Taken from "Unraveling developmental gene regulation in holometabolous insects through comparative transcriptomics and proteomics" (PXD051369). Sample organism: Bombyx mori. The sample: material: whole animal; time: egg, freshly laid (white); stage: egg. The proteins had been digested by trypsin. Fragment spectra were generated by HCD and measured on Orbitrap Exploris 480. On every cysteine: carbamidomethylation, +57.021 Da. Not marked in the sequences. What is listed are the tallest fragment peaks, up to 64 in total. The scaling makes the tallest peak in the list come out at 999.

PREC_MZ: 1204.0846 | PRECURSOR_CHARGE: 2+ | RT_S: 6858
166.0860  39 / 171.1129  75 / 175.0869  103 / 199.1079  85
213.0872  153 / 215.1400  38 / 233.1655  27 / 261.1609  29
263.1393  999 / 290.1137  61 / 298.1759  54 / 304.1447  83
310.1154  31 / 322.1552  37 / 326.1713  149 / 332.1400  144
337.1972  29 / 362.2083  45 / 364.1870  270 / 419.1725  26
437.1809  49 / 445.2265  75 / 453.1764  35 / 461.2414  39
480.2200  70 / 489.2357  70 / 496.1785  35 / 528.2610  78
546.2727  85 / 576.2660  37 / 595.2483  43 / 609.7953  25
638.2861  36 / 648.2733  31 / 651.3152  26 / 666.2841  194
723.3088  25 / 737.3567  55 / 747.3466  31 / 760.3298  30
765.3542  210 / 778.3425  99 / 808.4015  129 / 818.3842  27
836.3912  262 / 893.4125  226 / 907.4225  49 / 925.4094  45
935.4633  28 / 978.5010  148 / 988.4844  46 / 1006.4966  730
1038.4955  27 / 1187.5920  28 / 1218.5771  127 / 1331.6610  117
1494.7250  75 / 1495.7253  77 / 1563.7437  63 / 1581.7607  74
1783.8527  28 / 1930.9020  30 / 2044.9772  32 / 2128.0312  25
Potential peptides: {"AVGHDGEVAGLPDIYSW[Oxidation]FITPF": 0.75}
Precursor neutral mass: 2406.155 Da
Fragment ions: 166.09 = y1+ | 263.14 = y2+ | 364.19 = y3+ | 171.11 = b2+ | 480.22 = b5+ | 666.28 = b7+ | 765.35 = b8+ | 836.39 = b9+ | 893.41 = b10+ | 1006.50 = b11+ | 1218.58 = b13+ | 609.80 = b13++ | 1331.66 = b14+ | 1494.73 = b15+ | 1581.76 = b16+ | 1930.90 = b18+ | 808.40 = y6-H2O+ | 648.27 = b7-H2O+ | 747.35 = b8-H2O+ | 818.38 = b9-H2O+ | 988.48 = b11-H2O+ | 1563.74 = b16-H2O+ | 638.29 = a7+ | 737.36 = a8+ | 978.50 = a11+ | 199.11 = internal TP | 213.09 = internal PD | 215.14 = internal IT | 233.17 = internal FI-CO | 261.16 = internal FI | 290.11 = internal SW[Oxidation] | 310.12 = internal GHD | 326.17 = internal LPD | 362.21 = internal FIT | 419.17 = internal SW[Oxidation]F-H2O | 437.18 = internal SW[Oxidation]F | 453.18 = internal YSW[Oxidation] | 489.24 = internal PDIY | 576.27 = internal PDIYS | 778.34 = internal PDIYSW[Oxidation] | 1495.73 = b15+ isotope